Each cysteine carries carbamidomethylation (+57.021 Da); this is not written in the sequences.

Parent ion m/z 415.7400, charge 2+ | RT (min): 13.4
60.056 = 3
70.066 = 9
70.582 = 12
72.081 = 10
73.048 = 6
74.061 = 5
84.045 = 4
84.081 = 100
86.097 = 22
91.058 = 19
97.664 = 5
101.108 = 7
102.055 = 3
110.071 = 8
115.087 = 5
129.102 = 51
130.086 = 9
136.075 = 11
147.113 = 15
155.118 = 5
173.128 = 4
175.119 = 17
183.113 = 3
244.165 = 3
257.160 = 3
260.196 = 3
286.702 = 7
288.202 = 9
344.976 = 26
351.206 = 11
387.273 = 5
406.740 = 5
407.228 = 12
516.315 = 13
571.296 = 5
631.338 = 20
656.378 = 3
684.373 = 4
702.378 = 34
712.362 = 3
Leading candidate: KADQ[Deamidated]LVR
Estimated confidence: 99%
PTMs: deamidation on Q4
Formula: C35H63N11O12
Precursor error: -0.4 ppm
Backbone bonds with an ion: 5 of 6
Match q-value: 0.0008
Precursor neutral mass: 829.465 Da
Fragment assignments: V immonium (72.081); K-NH3 immonium (84.081); L/I immonium (86.097); a1 (101.108); y1 (175.119); b2-NH3 (183.113); y2-NH3 (257.160); y3 (387.273); precursor-NH3^2 (407.228); y4 (516.315); y5 (631.338); y6-H2O (684.373); y6 (702.378)

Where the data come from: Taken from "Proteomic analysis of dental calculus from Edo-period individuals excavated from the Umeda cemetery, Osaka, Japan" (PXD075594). Recorded for this sample: organism: Homo sapiens; material: dental calculus (archaeological). Proteolysis: trypsin. Spectra were recorded on Q Exactive Plus using HCD fragmentation.